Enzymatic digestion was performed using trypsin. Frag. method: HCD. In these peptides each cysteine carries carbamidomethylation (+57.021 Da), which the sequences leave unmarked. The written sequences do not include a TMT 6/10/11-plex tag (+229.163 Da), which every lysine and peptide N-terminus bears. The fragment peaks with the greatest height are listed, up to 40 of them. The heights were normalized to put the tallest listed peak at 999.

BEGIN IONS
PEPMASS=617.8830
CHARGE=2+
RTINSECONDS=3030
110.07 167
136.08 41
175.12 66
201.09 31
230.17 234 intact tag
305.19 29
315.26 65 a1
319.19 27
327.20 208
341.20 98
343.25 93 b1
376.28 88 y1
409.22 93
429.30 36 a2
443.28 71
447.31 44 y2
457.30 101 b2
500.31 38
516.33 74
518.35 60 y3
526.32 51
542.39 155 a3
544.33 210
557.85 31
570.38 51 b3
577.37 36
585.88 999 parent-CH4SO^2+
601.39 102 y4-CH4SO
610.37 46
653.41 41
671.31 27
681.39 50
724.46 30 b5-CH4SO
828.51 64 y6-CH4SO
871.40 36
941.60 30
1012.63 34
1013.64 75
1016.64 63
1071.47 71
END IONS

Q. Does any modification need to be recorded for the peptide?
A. Reportable modification: yes; oxidation on M4.

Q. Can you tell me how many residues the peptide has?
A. Peptide length = 7 residues.

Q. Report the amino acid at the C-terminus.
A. Lysine, K.

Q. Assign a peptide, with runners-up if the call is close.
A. LNIM(+15.99)AAK
Confidence: 0.99

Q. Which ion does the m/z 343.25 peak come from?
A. At m/z 343.25 the ion is b1, which denotes the first residue (L), charge 1+.

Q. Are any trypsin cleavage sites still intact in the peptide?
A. No site was missed.

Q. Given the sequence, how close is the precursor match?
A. Calc. m/z 617.8833, error -0.5 ppm.

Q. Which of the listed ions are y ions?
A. y1, y2 and y3.